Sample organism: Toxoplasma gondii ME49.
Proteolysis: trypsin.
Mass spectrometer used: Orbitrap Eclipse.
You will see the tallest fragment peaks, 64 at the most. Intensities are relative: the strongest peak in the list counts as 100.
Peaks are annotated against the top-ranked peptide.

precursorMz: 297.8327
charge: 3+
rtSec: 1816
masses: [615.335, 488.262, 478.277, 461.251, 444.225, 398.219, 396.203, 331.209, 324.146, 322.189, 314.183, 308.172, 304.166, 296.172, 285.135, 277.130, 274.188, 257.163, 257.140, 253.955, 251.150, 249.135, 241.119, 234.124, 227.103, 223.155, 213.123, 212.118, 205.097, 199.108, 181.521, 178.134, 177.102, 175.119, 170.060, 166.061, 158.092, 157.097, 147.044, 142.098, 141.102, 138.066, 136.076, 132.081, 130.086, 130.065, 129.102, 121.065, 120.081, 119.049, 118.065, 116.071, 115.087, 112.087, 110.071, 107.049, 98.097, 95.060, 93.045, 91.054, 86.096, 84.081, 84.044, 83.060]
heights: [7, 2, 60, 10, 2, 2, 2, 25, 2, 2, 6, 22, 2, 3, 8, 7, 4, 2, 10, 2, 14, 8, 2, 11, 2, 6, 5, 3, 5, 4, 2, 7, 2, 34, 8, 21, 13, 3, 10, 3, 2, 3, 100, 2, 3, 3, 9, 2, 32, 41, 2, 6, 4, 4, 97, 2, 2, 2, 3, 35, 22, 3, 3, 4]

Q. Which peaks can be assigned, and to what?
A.
- 175.119: y(1)
- 274.188: y(2)
- 331.209: y(3)
- 478.277: y(4)
- 615.335: y(5)
- 308.172: y(5)(2+)
- 158.092: y(1)-17
- 257.163: y(2)-17
- 314.183: y(3)-17
- 461.251: y(4)-17
- 396.203: b(3)-18
- 129.102: GV-28 internal
- 157.097: GV internal
- 177.102: FG-28 internal
- 205.097: FG internal
- 223.155: IH-28 internal
- 251.150: IH internal
- 257.140: HF-28 internal
- 285.135: HF internal
- 304.166: FGV internal
- 398.219: IHF internal
- 86.096: imm(L/I)
- 110.071: imm(H)
- 112.087: imm(R-17)
- 120.081: imm(F)
- 136.076: imm(Y)

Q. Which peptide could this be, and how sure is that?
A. YIHFGVR (confidence 0.99)

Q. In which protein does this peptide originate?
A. Transketolase (TGME49_318310, S8F9G6), residues 435 to 441.

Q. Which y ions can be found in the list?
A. y1, y2, y3, y4 and y5.